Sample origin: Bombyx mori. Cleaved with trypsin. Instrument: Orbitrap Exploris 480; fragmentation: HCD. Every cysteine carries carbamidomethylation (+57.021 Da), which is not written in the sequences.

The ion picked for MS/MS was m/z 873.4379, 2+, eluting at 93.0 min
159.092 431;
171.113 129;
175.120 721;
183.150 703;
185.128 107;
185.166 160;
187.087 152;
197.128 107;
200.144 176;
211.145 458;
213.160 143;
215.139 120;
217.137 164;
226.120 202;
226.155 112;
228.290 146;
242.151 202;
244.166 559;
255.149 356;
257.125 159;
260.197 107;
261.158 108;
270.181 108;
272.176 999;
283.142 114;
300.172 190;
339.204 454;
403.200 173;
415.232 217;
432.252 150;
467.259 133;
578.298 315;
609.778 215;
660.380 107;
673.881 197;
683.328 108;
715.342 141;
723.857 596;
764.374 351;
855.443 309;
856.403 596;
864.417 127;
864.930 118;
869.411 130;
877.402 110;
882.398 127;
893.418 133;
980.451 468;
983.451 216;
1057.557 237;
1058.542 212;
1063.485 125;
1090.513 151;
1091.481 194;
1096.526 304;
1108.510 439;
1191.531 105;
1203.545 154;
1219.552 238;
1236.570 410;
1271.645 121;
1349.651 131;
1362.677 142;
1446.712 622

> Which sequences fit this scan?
{"WIPLQQSEWYGNPK": "99%"}

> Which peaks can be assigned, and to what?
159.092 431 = W immonium;
171.113 129 = ?;
175.120 721 = ?;
183.150 703 = IP-CO internal;
185.128 107 = ?;
185.166 160 = ?;
187.087 152 = ?;
197.128 107 = ?;
200.144 176 = ?;
211.145 458 = IP internal;
213.160 143 = ?;
215.139 120 = ?;
217.137 164 = ?;
226.120 202 = ?;
226.155 112 = y2-H2O;
228.290 146 = ?;
242.151 202 = LQ internal;
244.166 559 = y2;
255.149 356 = ?;
257.125 159 = QQ internal;
260.197 107 = ?;
261.158 108 = ?;
270.181 108 = ?;
272.176 999 = a2;
283.142 114 = ?;
300.172 190 = b2;
339.204 454 = PLQ internal;
403.200 173 = ?;
415.232 217 = y4;
432.252 150 = ?;
467.259 133 = ?;
578.298 315 = y5;
609.778 215 = y10-H2O²⁺;
660.380 107 = ?;
673.881 197 = ?;
683.328 108 = ?;
715.342 141 = y12-NH3²⁺;
723.857 596 = y12²⁺;
764.374 351 = y6;
855.443 309 = ?;
856.403 596 = ?;
864.417 127 = ?;
864.930 118 = precursor-NH3²⁺;
869.411 130 = ?;
877.402 110 = ?;
882.398 127 = ?;
893.418 133 = y7;
980.451 468 = y8;
983.451 216 = ?;
1057.557 237 = ?;
1058.542 212 = ?;
1063.485 125 = ?;
1090.513 151 = ?;
1091.481 194 = y9-NH3;
1096.526 304 = ?;
1108.510 439 = y9;
1191.531 105 = ?;
1203.545 154 = ?;
1219.552 238 = y10-NH3;
1236.570 410 = y10;
1271.645 121 = ?;
1349.651 131 = y11;
1362.677 142 = ?;
1446.712 622 = y12

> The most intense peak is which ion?
m/z: 272.176 | Ion: a2 | Description: the first 2 residues (WI), charge 1+, minus CO

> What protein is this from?
Hemolin (A0A8R2QVJ3), residues 1206 to 1219 (other genes whose proteins hold it: 1).

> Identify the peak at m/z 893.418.
The ion y7 accounts for m/z 893.418: the last 7 residues (EWYGNPK), charge 1+.